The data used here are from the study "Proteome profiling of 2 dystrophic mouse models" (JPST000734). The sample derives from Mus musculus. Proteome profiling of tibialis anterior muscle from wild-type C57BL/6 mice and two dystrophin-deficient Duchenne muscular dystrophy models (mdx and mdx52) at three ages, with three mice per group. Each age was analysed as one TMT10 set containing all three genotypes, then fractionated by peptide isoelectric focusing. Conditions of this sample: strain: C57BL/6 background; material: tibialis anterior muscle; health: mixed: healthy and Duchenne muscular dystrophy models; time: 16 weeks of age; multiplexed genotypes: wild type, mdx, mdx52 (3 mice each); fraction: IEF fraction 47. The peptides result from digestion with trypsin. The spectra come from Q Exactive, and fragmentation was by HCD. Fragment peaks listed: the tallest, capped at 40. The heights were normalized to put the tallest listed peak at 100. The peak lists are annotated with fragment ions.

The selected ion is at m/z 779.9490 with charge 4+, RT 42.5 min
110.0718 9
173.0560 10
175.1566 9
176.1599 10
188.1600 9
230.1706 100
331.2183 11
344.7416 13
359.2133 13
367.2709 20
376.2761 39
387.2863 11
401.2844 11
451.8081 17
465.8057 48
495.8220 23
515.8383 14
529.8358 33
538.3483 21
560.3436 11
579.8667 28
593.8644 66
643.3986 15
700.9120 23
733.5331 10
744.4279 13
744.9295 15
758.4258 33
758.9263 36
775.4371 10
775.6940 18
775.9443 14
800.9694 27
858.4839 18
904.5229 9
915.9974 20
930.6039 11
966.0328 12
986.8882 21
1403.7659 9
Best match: unidentified
Neutral mass: 3115.767 Da